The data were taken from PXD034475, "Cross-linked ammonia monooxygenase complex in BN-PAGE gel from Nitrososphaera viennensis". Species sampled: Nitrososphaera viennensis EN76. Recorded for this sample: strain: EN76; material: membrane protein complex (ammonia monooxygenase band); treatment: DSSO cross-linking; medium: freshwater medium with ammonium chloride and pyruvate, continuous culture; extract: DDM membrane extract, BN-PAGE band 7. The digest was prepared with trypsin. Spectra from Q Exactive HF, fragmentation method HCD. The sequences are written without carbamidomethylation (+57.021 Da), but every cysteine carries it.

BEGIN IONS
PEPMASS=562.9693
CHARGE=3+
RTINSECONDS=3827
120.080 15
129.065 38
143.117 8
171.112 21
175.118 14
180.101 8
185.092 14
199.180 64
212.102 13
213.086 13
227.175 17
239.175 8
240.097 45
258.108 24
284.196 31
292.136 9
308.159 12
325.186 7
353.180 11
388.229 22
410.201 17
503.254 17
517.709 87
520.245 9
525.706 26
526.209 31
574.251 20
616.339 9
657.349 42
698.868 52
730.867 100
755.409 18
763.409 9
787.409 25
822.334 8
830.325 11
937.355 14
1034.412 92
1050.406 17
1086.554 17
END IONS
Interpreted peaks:
175.118 → y1 +R
388.229 → y3 +VN
503.254 → y4 +D
616.339 → y5 +L
763.409 → y6 +F
1086.554 → y9 +PPE
657.349 → y11^2 +AR
730.867 → y12^2 +M(ox)
787.409 → y13^2 +L
227.175 → b2 +LL
698.868 → y12-CH4SO^2
755.409 → y13-CH4SO^2
199.180 → a2
120.080 → Imm-F
Call: LLM(ox)ARPPEFLDVNR (99%)
Monoisotopic mass: 1685.8923 Da; Bonds covered: 9 of 13; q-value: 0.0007; Taxon: Nitrososphaera viennensis; Observed mass: 1685.886 Da; Residues the ladder does not order: A4-R5, P6-E8, V12-N13